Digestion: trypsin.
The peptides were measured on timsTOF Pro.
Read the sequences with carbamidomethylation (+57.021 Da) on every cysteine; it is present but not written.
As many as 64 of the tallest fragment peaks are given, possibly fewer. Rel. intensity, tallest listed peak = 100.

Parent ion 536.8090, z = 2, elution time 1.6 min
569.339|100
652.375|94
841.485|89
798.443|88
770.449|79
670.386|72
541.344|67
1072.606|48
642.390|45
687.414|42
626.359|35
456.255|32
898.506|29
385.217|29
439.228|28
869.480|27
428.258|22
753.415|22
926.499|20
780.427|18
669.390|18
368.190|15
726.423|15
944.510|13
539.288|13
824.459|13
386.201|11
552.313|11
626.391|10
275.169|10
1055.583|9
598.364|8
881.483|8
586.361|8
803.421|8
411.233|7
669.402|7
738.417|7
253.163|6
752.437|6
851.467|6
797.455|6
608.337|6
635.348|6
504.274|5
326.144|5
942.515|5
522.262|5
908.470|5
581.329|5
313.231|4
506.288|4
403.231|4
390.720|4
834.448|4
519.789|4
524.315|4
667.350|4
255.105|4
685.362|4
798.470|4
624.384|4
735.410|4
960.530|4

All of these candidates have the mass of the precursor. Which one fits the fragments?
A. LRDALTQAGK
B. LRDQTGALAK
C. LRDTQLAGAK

Option A.

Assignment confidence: 99%
Peak annotations: b2-NH3 at 253.16, y3 at 275.17, b3-NH3 at 368.19, b3 at 385.22, y4-NH3 at 386.20, b7-H2O^2 at 390.72, y4 at 403.23, a4 at 428.26, b4-NH3 at 439.23, b4 at 456.26, y5 at 504.27, a5 at 541.34, b5-NH3 at 552.31, b5 at 569.34, a6 at 642.39, b6-H2O at 652.38, b6 at 670.39, a7 at 770.45, b7-H2O at 780.43, b7 at 798.44, y8 at 803.42, a8 at 841.49, b8-H2O at 851.47, b8 at 869.48, a9 at 898.51, b9 at 926.50, prec at 1072.61